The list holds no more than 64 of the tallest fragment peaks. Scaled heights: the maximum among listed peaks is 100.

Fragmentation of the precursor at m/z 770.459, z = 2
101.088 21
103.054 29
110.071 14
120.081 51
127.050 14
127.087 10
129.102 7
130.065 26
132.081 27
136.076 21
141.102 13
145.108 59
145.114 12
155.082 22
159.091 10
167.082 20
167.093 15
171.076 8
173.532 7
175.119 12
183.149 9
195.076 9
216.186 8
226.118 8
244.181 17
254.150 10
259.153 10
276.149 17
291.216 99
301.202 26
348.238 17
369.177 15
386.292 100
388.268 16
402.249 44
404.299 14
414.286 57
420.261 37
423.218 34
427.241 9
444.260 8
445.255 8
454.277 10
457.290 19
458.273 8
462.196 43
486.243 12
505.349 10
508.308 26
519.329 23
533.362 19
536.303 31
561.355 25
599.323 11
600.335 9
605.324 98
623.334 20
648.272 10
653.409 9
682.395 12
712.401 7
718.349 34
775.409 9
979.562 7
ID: (+144.10)-VGIFPISYVEK(+144.10) (near certain, 99%)
PTMs: an iTRAQ 4-plex tag on the N-terminus and an iTRAQ 4-plex tag on K11
Formula: C69[13C]6H118N14[15N]2O18
Matched intensity: 38%
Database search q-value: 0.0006
From protein: Sorbin and SH3 domain-containing protein 2 (SORBS2, O94875)
Species: Homo sapiens
Neutral mass: 1538.903 Da
Peak identities:
120.081 → imm F
136.076 → imm Y
216.186 → a1
244.181 → b1
291.216 → y1
301.202 → b2
386.292 → a3
402.249 → y2-H2O
414.286 → b3
420.261 → y2
519.329 → y3
533.362 → a4
561.355 → b4
682.395 → y4
979.562 → y7

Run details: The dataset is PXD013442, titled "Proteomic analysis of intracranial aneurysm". The biological material was derived from Homo sapiens. The sample: material: brain vessel tissue; groups in itraq mix: control and three intracranial aneurysm subgroups (pooled). Proteolytic enzyme: trypsin. The mass spectrometer used was LTQ Orbitrap, with HCD as the fragmentation method.